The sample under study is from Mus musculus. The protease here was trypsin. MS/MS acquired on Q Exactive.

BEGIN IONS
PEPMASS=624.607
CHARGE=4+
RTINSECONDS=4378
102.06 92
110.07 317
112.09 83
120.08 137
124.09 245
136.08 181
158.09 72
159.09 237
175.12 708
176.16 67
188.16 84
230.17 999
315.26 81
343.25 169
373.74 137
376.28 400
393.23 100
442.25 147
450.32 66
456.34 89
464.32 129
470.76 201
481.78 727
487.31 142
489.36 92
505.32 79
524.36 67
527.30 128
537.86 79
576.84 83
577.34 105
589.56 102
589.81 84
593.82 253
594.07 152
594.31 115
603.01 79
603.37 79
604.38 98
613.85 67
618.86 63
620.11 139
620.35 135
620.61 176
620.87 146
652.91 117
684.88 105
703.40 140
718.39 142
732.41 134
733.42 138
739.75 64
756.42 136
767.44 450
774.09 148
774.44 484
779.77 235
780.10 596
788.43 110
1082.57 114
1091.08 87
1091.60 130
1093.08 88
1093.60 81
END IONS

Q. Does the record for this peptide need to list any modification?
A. Yes. Reportable: a TMT 6/10/11-plex tag on the N-terminus, a TMT 6/10/11-plex tag on K4 and a TMT 6/10/11-plex tag on K12.

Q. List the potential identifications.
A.
#1 [TMT6plex]-LLNK[TMT6plex]FTENDSEK[TMT6plex]VDR (confidence 0.99)

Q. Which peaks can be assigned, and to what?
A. 175.12 -> y1; 373.74 -> y4++; 481.78 -> y6++; 718.39 -> y14+++; 343.25 -> b1; 456.34 -> b2; 464.32 -> b4++; 537.86 -> b5++; 652.91 -> b7++; 767.44 -> b9++; 774.44 -> b14+++; 158.09 -> y1-NH3; 315.26 -> a1; 620.11 -> parent-H2O++++; 620.35 -> parent-NH3++++; 102.06 -> imm(E); 112.09 -> imm(R-NH3); 120.08 -> imm(F); 230.17 -> whole tag; 620.61 -> parent-NH3++++ isotope

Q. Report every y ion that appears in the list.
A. y1, y4, y6 and y14.

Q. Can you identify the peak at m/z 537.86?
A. m/z 537.86 is identified as b5++, representing the first 5 residues (LLNKF), charge 2+.

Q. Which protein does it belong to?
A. Beta-catenin-like protein 1 (Ctnnbl1, Q9CWL8), residues 426 to 440.